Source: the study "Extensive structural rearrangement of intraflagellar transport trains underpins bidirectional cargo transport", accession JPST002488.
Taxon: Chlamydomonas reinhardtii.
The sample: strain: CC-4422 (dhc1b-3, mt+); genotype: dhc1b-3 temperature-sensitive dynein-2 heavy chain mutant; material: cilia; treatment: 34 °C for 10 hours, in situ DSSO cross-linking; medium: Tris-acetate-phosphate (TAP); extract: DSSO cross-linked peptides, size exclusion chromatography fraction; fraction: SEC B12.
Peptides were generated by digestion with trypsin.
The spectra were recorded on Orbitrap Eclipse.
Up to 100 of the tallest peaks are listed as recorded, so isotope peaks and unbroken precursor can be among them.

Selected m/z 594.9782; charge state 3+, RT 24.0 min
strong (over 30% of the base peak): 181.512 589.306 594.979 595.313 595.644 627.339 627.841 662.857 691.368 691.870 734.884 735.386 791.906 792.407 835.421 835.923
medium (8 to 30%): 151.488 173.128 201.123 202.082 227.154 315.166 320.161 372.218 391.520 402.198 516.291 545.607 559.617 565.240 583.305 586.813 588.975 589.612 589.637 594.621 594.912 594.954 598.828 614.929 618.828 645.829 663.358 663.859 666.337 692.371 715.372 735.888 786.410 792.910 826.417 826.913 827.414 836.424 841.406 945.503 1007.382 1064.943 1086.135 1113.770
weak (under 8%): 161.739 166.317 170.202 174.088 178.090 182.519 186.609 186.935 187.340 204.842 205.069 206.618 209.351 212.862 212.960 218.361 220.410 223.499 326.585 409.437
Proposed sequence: ISNSGAGNSPLASRPQAR
Reliability: 0.90
Chemical formula: C72H123N27O26 | Calculated mass: 1781.9133 Da | Mass error: -0.3 ppm | From protein: Uncharacterized protein (CHLRE_01g014450v5, A0A2K3E5U5) | Measured neutral mass: 1781.913 Da | Residues the ladder does not order: N8-R18
Fragment annotation: 598.828 (y11++), 627.339 (y12++ +G), 662.857 (y13++ +A), 691.368 (y14++ +G), 734.884 (y15++ +S), 791.906 (y16++ +N), 835.421 (y17++ +S), 201.123 (b2 +IS), 315.166 (b3 +N), 402.198 (b4 +S), 618.828 (y12-NH3++), 826.417 (y17-H2O++), 826.913 (y17-NH3++), 173.128 (a2), 588.975 (prec-H2O+++), 589.306 (prec-NH3+++), 594.979 (prec+++), 174.088 (internal SN-CO), 202.082 (internal SN), 589.637 (prec-NH3+++ isotope), 595.313 (prec+++ isotope), 595.644 (prec+++ 2nd isotope), 627.841 (y12++ isotope), 663.358 (y13++ isotope), 663.859 (y13++ 2nd isotope), 691.870 (y14++ isotope), 692.371 (y14++ 2nd isotope), 735.386 (y15++ isotope), 735.888 (y15++ 2nd isotope), 792.407 (y16++ isotope), 792.910 (y16++ 2nd isotope), 827.414 (y17-NH3++ isotope), 835.923 (y17++ isotope), 836.424 (y17++ 2nd isotope)